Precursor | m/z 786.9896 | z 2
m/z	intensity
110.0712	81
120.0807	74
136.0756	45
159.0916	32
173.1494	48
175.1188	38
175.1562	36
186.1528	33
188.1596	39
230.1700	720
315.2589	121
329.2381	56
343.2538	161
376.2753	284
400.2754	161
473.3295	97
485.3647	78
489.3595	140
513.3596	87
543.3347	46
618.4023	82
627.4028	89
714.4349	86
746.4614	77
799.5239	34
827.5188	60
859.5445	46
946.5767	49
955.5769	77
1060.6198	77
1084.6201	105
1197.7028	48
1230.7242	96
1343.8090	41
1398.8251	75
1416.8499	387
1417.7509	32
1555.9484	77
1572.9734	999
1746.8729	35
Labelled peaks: 376.2753 is y1, 489.3595 is y2, 618.4023 is y3, 746.4614 is y4, 859.5445 is y5, 946.5767 is y6, 1060.6198 is y7, 1230.7242 is y9, 343.2538 is b1, 400.2754 is b2, 513.3596 is b3, 627.4028 is b4, 714.4349 is b5, 827.5188 is b6, 955.5769 is b7, 1084.6201 is b8, 1197.7028 is b9, 315.2589 is a1, 485.3647 is a3, 799.5239 is a6, 1572.9734 is p, 230.1700 is whole tag
Suggested sequence: (tmt)-LGINSLQELK(tmt)
Posterior probability: 99%
Mods: a TMT 6/10/11-plex tag on the N-terminus and a TMT 6/10/11-plex tag on K10 | Molecular formula: C65[13C]8H127N15[15N]2O20 | Calculated mass: 1571.9652 Da | Precursor mass error: -0.4 ppm | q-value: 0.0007 | Organism: Homo sapiens | Neutral mass: 1571.965 Da | Residues whose order the peaks leave open: none

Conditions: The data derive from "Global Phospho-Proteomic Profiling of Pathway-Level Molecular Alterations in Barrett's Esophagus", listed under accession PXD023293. The sample is from Homo sapiens. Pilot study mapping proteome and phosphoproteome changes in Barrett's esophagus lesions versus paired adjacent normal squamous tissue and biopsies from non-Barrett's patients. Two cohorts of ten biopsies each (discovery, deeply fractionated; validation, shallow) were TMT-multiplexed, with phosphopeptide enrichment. Conditions of this sample: material: esophageal biopsy; multiplexed: Barrett's esophagus, paired adjacent normal and non-Barrett's control biopsies. The sample was digested using trypsin. Instrument: Q Exactive HF-X. Processing: isotope clusters collapsed and converted to charge 1; other peaks left as measured.